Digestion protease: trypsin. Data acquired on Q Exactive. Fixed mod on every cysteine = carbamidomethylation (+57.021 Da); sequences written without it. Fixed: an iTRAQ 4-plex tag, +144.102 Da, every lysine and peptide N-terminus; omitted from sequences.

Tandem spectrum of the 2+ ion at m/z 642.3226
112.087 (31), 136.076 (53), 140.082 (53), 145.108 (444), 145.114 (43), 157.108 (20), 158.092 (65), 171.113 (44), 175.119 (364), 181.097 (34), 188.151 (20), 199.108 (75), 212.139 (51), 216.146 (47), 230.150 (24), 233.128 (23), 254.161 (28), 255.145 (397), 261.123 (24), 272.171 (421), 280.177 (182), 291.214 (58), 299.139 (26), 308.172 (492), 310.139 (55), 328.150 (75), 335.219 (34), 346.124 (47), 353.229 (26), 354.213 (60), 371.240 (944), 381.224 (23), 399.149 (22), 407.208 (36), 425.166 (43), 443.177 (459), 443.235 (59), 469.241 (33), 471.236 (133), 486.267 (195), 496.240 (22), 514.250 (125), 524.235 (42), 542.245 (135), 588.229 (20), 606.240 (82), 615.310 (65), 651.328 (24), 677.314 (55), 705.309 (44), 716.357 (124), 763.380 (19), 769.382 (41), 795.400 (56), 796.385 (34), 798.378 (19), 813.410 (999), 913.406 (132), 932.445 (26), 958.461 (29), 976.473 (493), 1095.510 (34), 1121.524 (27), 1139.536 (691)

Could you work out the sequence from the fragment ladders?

Precursor neutral mass is 1282.631 Da (m/z 642.3226, charge state 2+).

y ions in order from the C-terminus, measured from water plus a proton (19.018):
y1 175.119: +156.101 = R
y2 272.171: +97.052 = P
y3 371.240: +99.069 = V
y4 486.267: +115.027 = D
y5 615.310: +129.043 = E
y6 716.357: +101.047 = T
y7 813.410: +97.053 = P
y8 976.473: +163.063 = Y
From the last y ion to the whole peptide (MH+): 307.16 = Y with the terminal +144.10

Start at 1.007 (a proton) and follow the b series from the N-terminus:
b1 308.172: +307.165 = Y with the terminal +144.10
b2 471.236: +163.064 = Y
b ion 798.378: +327.142 = residues left unassigned
b ion 913.406: +115.028 = D
(MH+ - H2O) less the final b ion: 352.22 = residues left unassigned

The match is the peptide YYPTEDVPR. Its calculated mass is 1282.632 Da.

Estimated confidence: 0.99
Assigned peaks: 813.41 y_7, 371.24 y_3, 976.47 y_8, 308.17 b_1, 443.18 int PTED, 145.11 whole tag, 272.17 y_2, 255.15 y_2-NH3, 175.12 y_1, 486.27 y_4, 280.18 a_1, 542.25 int PTEDV, 471.24 b_2, 913.41 b_6, 716.36 y_6, 328.15 int PTE, 199.11 int PT, 615.31 y_5, 158.09 y_1-NH3, 354.21 y_3-NH3, 795.40 y_7-H2O, 310.14 int PTE-H2O, 136.08 immonium Y, 346.12 int TED, 171.11 int PT-CO, 407.21 y_7++, 181.10 int PT-H2O, 796.39 y_7-NH3, 469.24 y_4-NH3, 112.09 immonium R-NH3, 958.46 y_8-H2O, 254.16 y_2-H2O, 353.23 y_3-H2O, 651.33 b_4-H2O, 261.12 int YP, 233.13 int YP-CO, 157.11 y_1-H2O, 798.38 b_5